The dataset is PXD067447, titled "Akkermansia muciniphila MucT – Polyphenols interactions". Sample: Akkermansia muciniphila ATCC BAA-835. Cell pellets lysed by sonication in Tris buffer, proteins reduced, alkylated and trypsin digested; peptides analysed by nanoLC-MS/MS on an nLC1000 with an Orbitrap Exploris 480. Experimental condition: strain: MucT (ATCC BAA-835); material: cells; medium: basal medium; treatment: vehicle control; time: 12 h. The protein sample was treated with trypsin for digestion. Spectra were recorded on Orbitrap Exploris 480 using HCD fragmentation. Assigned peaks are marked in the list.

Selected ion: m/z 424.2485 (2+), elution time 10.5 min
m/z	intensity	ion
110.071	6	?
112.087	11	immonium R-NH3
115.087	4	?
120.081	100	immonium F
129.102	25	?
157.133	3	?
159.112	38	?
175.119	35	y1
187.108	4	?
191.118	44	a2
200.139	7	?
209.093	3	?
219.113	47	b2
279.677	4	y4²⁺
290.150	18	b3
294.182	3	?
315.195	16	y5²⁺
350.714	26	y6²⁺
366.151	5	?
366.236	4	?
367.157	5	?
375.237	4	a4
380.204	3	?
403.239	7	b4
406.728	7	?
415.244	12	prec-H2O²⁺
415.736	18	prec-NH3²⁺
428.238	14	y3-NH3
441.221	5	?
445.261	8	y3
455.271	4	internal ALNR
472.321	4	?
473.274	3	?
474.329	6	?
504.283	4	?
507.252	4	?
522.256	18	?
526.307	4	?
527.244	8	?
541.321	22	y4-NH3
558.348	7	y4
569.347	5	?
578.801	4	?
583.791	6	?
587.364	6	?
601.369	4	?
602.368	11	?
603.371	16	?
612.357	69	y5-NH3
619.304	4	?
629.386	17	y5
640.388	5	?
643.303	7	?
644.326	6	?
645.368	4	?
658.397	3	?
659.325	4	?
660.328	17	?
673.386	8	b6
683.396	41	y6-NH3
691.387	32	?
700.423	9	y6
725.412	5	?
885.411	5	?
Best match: FAALNRR (confidence 0.99)
Mods: none
Formula: C37H62N14O9
Monoisotopic mass: 846.4824 Da
Cleavages seen: 5 of 6
Protein match: 3'-phosphate/5'-hydroxy nucleic acid ligase (Amuc_0909, B2UQK6)
Protein's organism: Akkermansia muciniphila
Measured neutral mass: 846.482 Da